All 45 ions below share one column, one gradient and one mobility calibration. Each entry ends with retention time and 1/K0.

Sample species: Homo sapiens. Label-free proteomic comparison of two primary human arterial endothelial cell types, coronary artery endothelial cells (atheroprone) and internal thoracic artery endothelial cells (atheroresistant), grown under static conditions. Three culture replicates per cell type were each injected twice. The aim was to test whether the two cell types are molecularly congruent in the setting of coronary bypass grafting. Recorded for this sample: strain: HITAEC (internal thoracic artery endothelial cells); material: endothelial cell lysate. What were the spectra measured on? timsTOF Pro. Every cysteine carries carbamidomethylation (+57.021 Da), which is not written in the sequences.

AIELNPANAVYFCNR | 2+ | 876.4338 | 29.7 min | 1.095
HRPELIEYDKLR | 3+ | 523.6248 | 15.7 min | 0.859
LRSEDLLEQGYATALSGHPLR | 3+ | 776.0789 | 30.6 min | 1.062
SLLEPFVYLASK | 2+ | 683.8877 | 39.0 min | 0.992
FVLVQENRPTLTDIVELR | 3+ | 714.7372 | 34.6 min | 0.942
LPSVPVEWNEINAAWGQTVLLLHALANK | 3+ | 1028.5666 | 47.3 min | 1.236
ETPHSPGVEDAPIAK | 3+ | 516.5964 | 13.2 min | 0.902
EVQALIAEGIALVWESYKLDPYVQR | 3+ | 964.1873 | 47.3 min | 1.203
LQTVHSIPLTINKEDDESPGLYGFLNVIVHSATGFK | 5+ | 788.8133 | 46.4 min | 1.032
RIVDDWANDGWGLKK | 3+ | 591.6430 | 23.8 min | 0.896
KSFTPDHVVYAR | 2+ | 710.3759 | 13.0 min | 1.034
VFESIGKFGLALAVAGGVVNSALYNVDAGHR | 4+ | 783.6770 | 46.7 min | 1.061
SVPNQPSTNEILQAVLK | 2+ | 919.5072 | 36.1 min | 1.154
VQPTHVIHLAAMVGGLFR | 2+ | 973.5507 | 35.4 min | 1.261
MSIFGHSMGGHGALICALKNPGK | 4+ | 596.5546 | 26.4 min | 0.925
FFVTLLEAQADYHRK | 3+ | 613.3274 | 29.1 min | 0.893
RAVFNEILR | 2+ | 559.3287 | 19.9 min | 0.888
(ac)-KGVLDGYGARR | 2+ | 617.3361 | 16.5 min | 0.993
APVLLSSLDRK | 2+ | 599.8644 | 20.6 min | 0.960
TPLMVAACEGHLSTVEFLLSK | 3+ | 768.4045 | 38.1 min | 1.041
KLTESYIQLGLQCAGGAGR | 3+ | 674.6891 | 27.0 min | 0.940
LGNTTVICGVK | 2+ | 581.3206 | 16.0 min | 0.934
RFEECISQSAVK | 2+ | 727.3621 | 13.6 min | 1.047
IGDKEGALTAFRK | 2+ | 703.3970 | 14.2 min | 1.027
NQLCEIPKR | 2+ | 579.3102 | 11.1 min | 0.924
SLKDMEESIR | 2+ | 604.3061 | 17.1 min | 0.956
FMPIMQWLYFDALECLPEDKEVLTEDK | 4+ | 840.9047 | 47.0 min | 1.015
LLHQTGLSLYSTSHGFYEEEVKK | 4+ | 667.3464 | 23.6 min | 0.935
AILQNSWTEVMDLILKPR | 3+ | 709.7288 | 46.8 min | 0.980
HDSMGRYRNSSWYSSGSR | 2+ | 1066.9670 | 11.3 min | 1.195
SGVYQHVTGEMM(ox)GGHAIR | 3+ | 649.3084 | 15.5 min | 0.954
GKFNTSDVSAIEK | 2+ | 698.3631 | 14.7 min | 0.994
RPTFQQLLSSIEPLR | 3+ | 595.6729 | 38.1 min | 0.861
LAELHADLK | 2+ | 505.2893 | 14.1 min | 0.888
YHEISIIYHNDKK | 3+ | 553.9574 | 13.3 min | 0.886
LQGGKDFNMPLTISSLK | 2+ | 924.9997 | 29.7 min | 1.175
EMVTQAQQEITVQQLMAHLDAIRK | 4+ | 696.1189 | 38.2 min | 0.922
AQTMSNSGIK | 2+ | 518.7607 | 8.1 min | 0.859
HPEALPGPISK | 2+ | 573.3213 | 13.4 min | 0.906
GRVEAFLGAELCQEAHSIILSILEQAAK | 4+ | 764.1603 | 47.2 min | 1.040
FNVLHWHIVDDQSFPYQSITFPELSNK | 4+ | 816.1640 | 40.3 min | 1.032
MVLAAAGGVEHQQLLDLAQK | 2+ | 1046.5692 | 28.8 min | 1.276
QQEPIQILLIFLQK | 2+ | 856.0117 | 47.2 min | 1.122
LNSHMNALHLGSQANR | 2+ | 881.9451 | 14.2 min | 1.143
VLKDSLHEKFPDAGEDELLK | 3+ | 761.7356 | 22.6 min | 0.961